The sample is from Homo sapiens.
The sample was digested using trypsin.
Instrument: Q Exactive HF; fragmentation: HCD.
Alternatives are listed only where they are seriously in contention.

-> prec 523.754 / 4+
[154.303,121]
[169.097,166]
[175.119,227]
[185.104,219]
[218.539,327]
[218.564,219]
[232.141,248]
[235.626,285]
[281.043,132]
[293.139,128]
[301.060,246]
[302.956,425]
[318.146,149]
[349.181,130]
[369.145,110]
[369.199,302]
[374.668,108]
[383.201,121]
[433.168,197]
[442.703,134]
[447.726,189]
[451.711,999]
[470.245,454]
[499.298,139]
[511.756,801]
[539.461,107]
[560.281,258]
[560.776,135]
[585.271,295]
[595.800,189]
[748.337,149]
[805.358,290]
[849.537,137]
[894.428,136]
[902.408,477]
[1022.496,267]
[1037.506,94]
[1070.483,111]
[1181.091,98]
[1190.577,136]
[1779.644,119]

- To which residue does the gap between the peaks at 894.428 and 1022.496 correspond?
  Peak-to-peak difference 128.068; matches glutamine (Q), residue mass 128.059.

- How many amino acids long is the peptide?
  19 residues long.

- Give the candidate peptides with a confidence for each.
  ASALRHEEQPAPGYDTHGR (almost certain)

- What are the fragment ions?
  169.10 = int(PA) | 175.12 = y1 | 185.10 = y3(2+) | 232.14 = y2 | 235.63 = y4(2+) | 293.14 = y5(2+) | 318.15 = int(PGY) | 369.20 = y3 | 374.67 = y6(2+) | 383.20 = b7(2+) | 433.17 = int(PGYD) | 442.70 = y8-H2O(2+) | 447.73 = b8(2+) | 451.71 = y8(2+) | 470.25 = y4 | 499.30 = b5 | 511.76 = b9(2+) | 560.28 = b10(2+) | 585.27 = y5 | 595.80 = b11(2+) | 748.34 = y6 | 805.36 = y7 | 894.43 = b8 | 902.41 = y8 | 1022.50 = b9 | 1070.48 = y10 | 1190.58 = b11

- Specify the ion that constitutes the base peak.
  For m/z 451.711, the assignment is y8(2+): the last 8 residues (PGYDTHGR), charge 2+.